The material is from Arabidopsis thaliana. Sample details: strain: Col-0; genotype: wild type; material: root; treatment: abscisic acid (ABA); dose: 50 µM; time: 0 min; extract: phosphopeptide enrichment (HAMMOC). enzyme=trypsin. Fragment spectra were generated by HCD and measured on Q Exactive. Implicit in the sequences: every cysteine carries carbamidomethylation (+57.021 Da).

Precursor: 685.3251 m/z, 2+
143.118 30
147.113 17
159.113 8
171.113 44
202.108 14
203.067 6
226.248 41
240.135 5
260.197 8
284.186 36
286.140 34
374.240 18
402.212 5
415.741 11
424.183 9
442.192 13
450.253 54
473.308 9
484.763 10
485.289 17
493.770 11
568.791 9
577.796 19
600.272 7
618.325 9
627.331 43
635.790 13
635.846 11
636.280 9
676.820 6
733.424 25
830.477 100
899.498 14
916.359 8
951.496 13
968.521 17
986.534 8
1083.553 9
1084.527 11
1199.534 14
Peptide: VADSS(+79.97)PPYVNLK
Confidence: 98%
PTMs: phosphorylation on S5; Elemental formula: C58H93N14O22P; Monoisotopic mass: 1368.6326 Da; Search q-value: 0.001; Observed mass: 1368.636 Da; Residues the ladder does not order: S4-S5, P7-Y8
Annotated peaks: 143.12: a2 | 147.11: y1 | 171.11: b2 | 203.07: internal DS | 260.20: y2 | 286.14: b3 | 374.24: y3 | 415.74: y7²⁺ | 442.19: b5-H3PO4 | 450.25: y8-H3PO4²⁺ | 473.31: y4 | 493.77: y9-H3PO4²⁺ | 600.27: y10²⁺ | 635.79: y11²⁺ | 733.42: y6 | 830.48: y7 | 899.50: y8-H3PO4 | 986.53: y9-H3PO4 | 1199.53: y10